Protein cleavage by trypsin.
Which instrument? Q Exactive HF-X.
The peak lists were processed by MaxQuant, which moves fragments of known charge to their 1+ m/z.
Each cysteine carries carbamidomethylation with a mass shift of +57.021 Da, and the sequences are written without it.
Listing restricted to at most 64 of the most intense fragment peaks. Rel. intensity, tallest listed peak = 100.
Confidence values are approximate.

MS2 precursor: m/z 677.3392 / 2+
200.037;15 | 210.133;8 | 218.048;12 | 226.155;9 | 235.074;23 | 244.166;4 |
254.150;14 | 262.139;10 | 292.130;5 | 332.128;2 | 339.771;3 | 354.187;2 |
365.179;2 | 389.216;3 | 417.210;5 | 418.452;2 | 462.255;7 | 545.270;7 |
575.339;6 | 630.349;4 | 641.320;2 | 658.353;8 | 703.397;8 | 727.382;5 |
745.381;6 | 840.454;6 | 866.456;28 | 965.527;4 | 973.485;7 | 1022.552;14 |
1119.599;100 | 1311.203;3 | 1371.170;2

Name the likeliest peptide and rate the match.
1. SM[Oxidation]PGVYQLSIDK	confident

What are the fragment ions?
mz,ion
262.139,y2
462.255,y4
575.339,y5
703.397,y6
866.456,y7
965.527,y8
1022.552,y9
1119.599,y10
235.074,b2
332.128,b3
254.150,internal PGV
292.130,internal YQ
417.210,internal PGVY
545.270,internal PGVYQ
658.353,internal PGVYQL

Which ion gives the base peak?
m/z 1119.599, ion y10, the last 10 residues (PGVYQLSIDK), charge 1+.

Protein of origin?
Delta-aminolevulinic acid dehydratase (hemB, A0ABT6F017, Candidatus Synechococcus), residues 48 to 59.